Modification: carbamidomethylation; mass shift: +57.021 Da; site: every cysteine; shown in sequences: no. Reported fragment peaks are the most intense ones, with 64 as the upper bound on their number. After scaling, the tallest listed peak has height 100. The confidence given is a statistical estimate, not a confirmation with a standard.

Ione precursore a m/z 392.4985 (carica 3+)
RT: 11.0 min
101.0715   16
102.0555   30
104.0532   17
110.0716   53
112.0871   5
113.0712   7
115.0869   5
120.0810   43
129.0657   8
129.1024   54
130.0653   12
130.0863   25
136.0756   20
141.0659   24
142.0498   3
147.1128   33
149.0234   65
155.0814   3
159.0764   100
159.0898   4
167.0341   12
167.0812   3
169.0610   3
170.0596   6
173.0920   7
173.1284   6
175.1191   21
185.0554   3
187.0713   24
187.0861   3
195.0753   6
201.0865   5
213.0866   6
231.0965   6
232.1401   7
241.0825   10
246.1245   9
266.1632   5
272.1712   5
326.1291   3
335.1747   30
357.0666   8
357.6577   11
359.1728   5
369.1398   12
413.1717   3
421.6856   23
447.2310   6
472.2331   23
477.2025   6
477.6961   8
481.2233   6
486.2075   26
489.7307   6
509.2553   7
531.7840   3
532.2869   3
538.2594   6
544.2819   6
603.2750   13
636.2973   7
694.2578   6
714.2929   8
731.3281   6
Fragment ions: a(2) 159.08; y(1)-H2O 129.10; immonium H 110.07; y(1) 147.11; y(3) 335.17; immonium E 102.06; y(8)-H2O 2+ 486.21; y(1)-NH3 130.09; b(2) 187.07; y(4) 472.23; y(7)-H2O 2+ 421.69; immonium M 104.05; immonium Q 101.07; y(5) 603.28; y(6)-NH3 2+ 357.66; AE-CO internal 173.09; y(6) 731.33; AE internal 201.09; b(2)-H2O 169.06; MHG internal 326.13
Leading candidate: DAEEQMHGMK
Est. probability: 99%
Not ruled out: none
Chemical formula: C46H74N14O18S2; Theoretical neutral mass: 1174.4747 Da; Precursor mass error: -0.9 ppm; Bonds covered: 6 of 9; Protein's organism: Homo sapiens; Stretches of unproven order: D1-A2, G8-M9

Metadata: Sample from Homo sapiens. Sample details: material: ejaculated spermatozoa. Enzyme used for proteolysis: trypsin. The peptide ions were fragmented by HCD.